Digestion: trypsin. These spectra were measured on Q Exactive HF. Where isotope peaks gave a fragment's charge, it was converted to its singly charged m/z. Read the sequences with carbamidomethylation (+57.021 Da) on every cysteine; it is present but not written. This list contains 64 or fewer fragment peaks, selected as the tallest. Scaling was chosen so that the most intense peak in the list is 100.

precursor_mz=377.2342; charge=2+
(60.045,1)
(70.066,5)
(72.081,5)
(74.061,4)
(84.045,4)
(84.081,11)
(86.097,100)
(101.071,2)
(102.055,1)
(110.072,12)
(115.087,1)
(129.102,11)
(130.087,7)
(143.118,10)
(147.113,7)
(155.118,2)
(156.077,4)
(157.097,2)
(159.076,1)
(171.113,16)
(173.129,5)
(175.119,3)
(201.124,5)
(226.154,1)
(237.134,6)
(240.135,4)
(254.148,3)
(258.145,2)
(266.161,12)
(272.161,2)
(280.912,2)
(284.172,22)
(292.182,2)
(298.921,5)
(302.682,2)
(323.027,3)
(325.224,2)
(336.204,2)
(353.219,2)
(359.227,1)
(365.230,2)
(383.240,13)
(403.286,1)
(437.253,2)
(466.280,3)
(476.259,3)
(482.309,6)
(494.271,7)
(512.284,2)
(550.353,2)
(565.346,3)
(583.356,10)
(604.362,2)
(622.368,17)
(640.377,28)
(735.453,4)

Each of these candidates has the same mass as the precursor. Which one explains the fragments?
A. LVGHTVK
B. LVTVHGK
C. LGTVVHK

C fits best.

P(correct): 99%
Annotation:
- y1, 147.113
- y2, 284.172
- y3, 383.240
- y4, 482.309
- y5, 583.356
- y5^2, 292.182
- y6, 640.377
- b2, 171.113
- b3, 272.161
- y1-H2O, 129.102
- y1-NH3, 130.087
- y2-H2O, 266.161
- y3-H2O, 365.230
- y5-H2O, 565.346
- y6-H2O, 622.368
- b3-H2O, 254.148
- b4-H2O, 353.219
- a2, 143.118
- int. GT, 159.076
- int. TV-CO, 173.129
- int. TV, 201.124
- int. VH, 237.134
- int. GTV-H2O, 240.135
- int. GTV, 258.145
- int. VVH, 336.204
- int. TVVH, 437.253
- imm V, 72.081
- imm T, 74.061
- imm K-NH3, 84.081
- imm L/I, 86.097
- imm H, 110.072